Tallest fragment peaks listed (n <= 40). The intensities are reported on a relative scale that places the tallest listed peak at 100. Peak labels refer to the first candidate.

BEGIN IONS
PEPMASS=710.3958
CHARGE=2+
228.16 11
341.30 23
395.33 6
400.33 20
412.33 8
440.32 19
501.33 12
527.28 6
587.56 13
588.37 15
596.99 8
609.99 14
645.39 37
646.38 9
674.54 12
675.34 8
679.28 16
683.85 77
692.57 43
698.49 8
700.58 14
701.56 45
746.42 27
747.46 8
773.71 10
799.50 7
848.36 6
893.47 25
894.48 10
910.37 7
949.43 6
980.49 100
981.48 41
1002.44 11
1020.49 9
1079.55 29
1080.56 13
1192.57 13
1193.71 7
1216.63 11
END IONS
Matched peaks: 400.33 y4, 501.33 y5 +T, 588.37 y6 +S, 645.39 y7 +G, 746.42 y8 +T, 893.47 y9 +F, 980.49 y10 +S, 1079.55 y11 +V, 1192.57 y12 +L, 596.99 y12²⁺, 228.16 b2 +IN, 341.30 b3 +L, 440.32 b4 +V, 527.28 b5 +S, 674.54 b6 +F, 1020.49 b10, 1216.63 b12 +PV, 412.33 a4, 701.56 precursor-H2O²⁺, 894.48 y9 M+1, 981.48 y10 M+1, 1080.56 y11 M+1, 1193.71 y12 M+1
Ranking: {"INLVSFTGSTPVGK": "99%"}
Mods: none
Error: +0.1 ppm
Explained intensity: 65%
Bonds covered: 10 of 13
Residues the ladder does not order: I1-N2, P11-V12, G13-K14

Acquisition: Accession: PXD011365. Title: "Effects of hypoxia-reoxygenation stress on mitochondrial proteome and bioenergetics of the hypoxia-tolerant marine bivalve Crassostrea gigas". The sample was taken from Magallana gigas. Sample conditions: material: gill mitochondria; extract: phosphoprotein-enriched mitochondrial proteins. Digestion of the proteins employed trypsin. Fragments were measured at unit resolution, so match them within 0.5 m/z.